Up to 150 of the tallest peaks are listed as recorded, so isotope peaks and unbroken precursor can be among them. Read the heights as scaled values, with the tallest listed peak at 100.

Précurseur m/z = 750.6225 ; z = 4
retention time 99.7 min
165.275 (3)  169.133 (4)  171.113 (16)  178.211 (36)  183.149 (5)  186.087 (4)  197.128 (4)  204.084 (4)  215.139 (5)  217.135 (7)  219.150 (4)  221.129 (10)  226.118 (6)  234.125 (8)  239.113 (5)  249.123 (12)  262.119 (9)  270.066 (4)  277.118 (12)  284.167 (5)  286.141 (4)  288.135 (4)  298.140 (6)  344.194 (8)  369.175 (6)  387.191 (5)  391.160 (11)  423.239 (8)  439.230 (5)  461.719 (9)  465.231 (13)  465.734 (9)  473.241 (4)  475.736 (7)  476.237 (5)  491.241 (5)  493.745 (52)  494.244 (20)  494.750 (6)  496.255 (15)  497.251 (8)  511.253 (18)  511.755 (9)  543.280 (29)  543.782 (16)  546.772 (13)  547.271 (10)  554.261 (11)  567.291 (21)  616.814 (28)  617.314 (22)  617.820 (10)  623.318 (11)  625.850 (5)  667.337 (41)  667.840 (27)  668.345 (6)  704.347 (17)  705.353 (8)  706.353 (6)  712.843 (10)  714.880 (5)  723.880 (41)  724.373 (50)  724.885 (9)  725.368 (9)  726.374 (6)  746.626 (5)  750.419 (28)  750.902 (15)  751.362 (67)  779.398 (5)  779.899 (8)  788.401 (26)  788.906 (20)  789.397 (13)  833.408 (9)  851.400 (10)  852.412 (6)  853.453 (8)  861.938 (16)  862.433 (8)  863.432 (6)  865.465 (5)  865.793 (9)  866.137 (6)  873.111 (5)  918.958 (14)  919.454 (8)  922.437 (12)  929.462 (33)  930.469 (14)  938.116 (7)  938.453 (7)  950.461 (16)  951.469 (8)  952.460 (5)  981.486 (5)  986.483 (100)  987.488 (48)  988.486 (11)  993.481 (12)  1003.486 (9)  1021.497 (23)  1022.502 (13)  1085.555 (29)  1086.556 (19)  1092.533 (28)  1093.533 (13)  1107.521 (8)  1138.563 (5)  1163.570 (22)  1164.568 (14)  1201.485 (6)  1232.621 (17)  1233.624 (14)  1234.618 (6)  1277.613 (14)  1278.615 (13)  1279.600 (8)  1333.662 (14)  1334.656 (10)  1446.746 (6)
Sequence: AVDTVHTPEAAANFELTFVGPQHAGSYR(me) - strong, 85% or other - very weak, 15%
Modified residues: methylation on R28
Theoretical neutral mass: 2998.4573 Da
Mass error: +1.2 ppm
Explained intensity: 76%
Fragment matches: b2+ (171.113), int AN (186.087), int LT-H2O (197.128), int LT (215.139), int TF-CO (221.129), int PQ (226.118), int NF-CO (234.125), int HT (239.113), int TF (249.123), int NF (262.119), int FE (277.118), b3+ (286.141), int PEA (298.140), b4-H2O+ (369.175), b4+ (387.191), int NFE (391.160), y3+ (439.230), y8++ (465.231), y8++ isotope (465.734), b9++ (475.736), b9++ isotope (476.237), int PQHAG (491.241), y9++ (493.745), y9++ isotope (494.244), y9++ 2nd isotope (494.750), y4+ (496.255), b10++ (511.253), b10++ isotope (511.755), y10++ (543.280), y10++ isotope (543.782), b11++ (546.772), b11++ isotope (547.271), int PEAAAN (554.261), y5+ (567.291), y11++ (616.814), y11++ isotope (617.314), y11++ 2nd isotope (617.820), b6+ (623.318), y12++ (667.337), y12++ isotope (667.840), y12++ 2nd isotope (668.345), y6+ (704.347), y6+ isotope (705.353), y6+ 2nd isotope (706.353), b14++ (712.843), y13-H2O++ (714.880), y13++ (723.880), b7+ (724.373), y14-H2O++ (779.398), y14-H2O++ isotope (779.899), y14++ (788.401), y14++ isotope (788.906), y15++ (861.938), y15++ isotope (862.433), y16++ (918.958), y16++ isotope (919.454), y8+ (929.462), y8+ isotope (930.469), b9+ (950.461), b9+ isotope (951.469), y18-NH3++ (981.486), y9+ (986.483), y9+ isotope (987.488), y9+ 2nd isotope (988.486), b10-H2O+ (1003.486), b10+ (1021.497), b10+ isotope (1022.502), y10+ (1085.555), y10+ isotope (1086.556), b11+ (1092.533), b11+ isotope (1093.533), y21++ (1138.563), b12+ (1163.570), b12+ isotope (1164.568), y11+ (1232.621), y11+ isotope (1233.624), y11+ 2nd isotope (1234.618), b13+ (1277.613), b13+ isotope (1278.615), y12+ (1333.662), y12+ isotope (1334.656), y13+ (1446.746)

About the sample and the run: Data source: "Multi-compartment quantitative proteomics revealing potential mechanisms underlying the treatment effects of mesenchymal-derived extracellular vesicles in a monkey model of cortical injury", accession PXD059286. The sample was obtained from Macaca mulatta. Experimental condition: material: depleted plasma; health: cortical injury of primary motor cortex; time: 14 days after injury (before second infusion). Proteins were cut into peptides with trypsin. The instrument in this experiment was Orbitrap Fusion Lumos; ions were fragmented by HCD.